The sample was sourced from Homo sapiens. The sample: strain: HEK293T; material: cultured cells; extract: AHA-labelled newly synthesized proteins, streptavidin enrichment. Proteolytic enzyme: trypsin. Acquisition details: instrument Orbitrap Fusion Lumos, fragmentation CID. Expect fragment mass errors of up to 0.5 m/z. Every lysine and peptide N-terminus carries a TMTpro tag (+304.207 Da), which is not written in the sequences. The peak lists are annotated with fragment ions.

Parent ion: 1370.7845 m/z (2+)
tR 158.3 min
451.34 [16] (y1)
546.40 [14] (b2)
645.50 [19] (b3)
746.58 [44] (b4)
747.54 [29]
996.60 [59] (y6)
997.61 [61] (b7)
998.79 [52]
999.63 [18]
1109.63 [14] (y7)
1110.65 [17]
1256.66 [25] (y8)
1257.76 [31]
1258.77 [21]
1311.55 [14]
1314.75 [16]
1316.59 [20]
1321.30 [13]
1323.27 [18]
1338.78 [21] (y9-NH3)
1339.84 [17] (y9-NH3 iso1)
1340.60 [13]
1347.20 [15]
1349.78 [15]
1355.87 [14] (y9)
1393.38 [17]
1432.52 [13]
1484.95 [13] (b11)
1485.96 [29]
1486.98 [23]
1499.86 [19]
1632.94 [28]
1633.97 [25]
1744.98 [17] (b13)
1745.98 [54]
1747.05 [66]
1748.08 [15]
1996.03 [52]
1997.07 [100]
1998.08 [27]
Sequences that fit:
- IQVTPPGFQLVFLPFADDK [0.99]
Formula: C119[13C]14H204N24[15N]4O33
Share of listed intensity explained: 31%
Backbone bonds with an ion: 9 of 18
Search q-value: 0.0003
Organism: Homo sapiens
Residues whose order the peaks leave open: I1-Q2, P5-G7, F8-L10, P14-D18